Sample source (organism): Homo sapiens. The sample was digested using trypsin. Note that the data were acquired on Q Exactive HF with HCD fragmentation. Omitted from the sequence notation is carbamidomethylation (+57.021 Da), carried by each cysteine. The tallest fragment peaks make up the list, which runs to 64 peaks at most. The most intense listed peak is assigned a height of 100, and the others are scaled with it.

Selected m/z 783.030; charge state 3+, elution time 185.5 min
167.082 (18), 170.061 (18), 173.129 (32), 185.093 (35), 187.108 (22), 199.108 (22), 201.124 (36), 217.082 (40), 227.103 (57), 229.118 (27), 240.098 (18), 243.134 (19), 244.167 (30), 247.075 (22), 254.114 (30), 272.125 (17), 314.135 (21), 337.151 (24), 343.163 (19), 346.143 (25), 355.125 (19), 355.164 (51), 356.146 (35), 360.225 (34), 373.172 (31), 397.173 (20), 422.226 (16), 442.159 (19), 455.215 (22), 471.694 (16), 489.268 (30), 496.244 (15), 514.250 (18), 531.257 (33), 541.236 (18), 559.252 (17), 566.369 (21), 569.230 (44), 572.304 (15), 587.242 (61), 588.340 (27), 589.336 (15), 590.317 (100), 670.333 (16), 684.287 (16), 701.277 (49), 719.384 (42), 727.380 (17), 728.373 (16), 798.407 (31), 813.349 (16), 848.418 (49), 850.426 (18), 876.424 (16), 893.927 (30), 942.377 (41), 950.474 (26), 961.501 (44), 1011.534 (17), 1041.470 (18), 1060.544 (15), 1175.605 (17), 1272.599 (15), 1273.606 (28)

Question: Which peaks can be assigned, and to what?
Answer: 360.225 y3 +NVK, 489.268 y4 +E, 588.340 y5 +V, 719.384 y6 +M, 848.418 y7 +E, 961.501 y8 +L, 1175.605 y10 +DV, 587.242 b5, 684.287 b6 +P, 813.349 b7 +E, 942.377 b8 +E, 240.098 b2-NH3, 355.125 b3-NH3, 442.159 b4-NH3, 569.230 b5-H2O, 559.252 a5, 337.151 internal QPE-H2O, 343.163 internal VEN, 346.143 internal VMD, 355.164 internal QPE, 356.146 internal PEE, 455.215 internal PEEV

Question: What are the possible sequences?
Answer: QQDSQPEEVMDVLEMVENVK (confident)

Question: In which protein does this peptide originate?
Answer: Pinin (PNN, Q9H307), residues 378 to 397.